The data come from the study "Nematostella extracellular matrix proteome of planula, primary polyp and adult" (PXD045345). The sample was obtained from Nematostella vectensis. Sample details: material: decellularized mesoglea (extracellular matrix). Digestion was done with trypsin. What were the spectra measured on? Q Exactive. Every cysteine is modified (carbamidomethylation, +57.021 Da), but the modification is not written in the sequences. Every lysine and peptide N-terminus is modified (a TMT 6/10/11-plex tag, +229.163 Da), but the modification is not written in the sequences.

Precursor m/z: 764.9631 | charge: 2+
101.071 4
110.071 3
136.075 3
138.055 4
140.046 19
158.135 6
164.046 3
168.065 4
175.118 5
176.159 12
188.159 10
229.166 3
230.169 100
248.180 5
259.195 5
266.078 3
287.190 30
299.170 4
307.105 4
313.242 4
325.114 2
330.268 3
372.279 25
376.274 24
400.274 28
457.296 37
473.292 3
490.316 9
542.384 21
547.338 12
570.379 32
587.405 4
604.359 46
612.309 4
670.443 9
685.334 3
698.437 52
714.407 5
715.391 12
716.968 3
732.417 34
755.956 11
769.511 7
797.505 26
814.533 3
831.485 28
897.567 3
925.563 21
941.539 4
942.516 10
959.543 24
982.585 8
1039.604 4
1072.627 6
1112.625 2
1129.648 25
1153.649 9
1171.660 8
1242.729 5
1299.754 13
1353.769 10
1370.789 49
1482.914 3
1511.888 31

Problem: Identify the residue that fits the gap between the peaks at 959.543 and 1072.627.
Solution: Delta = 113.084; match: leucine or isoleucine (L/I) (residue mass 113.084).

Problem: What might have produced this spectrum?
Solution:
  GIGIQVQGGNK	firm, 99%

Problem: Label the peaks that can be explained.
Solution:
101.071,immonium Q
230.169,tag ion
259.195,a1
287.190,b1
299.170,internal GIQ
372.279,a2
376.274,y1
400.274,b2
457.296,b3
473.292,y2-17
490.316,y2
542.384,a4
547.338,y3
570.379,b4
604.359,y4
670.443,a5
698.437,b5
715.391,y5-17
732.417,y5
755.956,precursor-18^2
769.511,a6
797.505,b6
831.485,y6
897.567,a7
925.563,b7
942.516,y7-17
959.543,y7
982.585,b8
1039.604,b9
1072.627,y8
1112.625,y9-17
1129.648,y9
1153.649,b10
1242.729,y10